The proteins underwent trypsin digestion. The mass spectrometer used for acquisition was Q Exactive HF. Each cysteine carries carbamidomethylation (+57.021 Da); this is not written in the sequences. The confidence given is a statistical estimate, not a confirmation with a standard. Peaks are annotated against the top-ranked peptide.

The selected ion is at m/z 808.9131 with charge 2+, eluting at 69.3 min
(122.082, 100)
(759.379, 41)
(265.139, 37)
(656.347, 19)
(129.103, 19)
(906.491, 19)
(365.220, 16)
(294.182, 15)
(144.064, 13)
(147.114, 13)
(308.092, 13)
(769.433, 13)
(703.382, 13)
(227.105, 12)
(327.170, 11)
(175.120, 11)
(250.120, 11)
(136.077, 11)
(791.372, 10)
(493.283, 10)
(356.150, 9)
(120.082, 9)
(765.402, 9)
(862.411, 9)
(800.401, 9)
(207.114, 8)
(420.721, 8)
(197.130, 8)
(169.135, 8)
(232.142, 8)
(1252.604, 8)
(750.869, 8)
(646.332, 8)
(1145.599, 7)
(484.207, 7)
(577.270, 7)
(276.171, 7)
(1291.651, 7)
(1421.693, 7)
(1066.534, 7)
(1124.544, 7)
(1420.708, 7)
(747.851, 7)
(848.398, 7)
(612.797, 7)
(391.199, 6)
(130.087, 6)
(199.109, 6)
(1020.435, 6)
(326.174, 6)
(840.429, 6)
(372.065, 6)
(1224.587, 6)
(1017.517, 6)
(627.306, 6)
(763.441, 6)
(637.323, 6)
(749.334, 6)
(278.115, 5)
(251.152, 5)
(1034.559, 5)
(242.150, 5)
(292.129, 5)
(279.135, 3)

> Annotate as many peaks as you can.
* 147.114 = y1
* 294.182 = y2
* 365.220 = y3
* 493.283 = y4
* 656.347 = y5
* 769.433 = y6
* 906.491 = y7
* 1034.559 = y8
* 1291.651 = y10
* 646.332 = y10++
* 1420.708 = y11
* 759.379 = y12++
* 197.130 = b2
* 326.174 = b3
* 848.398 = b7
* 1124.544 = b9
* 1252.604 = b10
* 129.103 = y1-H2O
* 130.087 = y1-NH3
* 276.171 = y2-H2O
* 1017.517 = y8-NH3
* 1145.599 = y9-NH3
* 637.323 = y10-H2O++
* 750.869 = y12-NH3++
* 169.135 = a2
* 800.401 = precursor-NH3++
* 356.150 = internal PEE
* 484.207 = internal PEEQ
* 120.082 = imm. F
* 136.077 = imm. Y

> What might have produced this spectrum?
VPEEQQHLYQAFK
Estimated confidence: 99%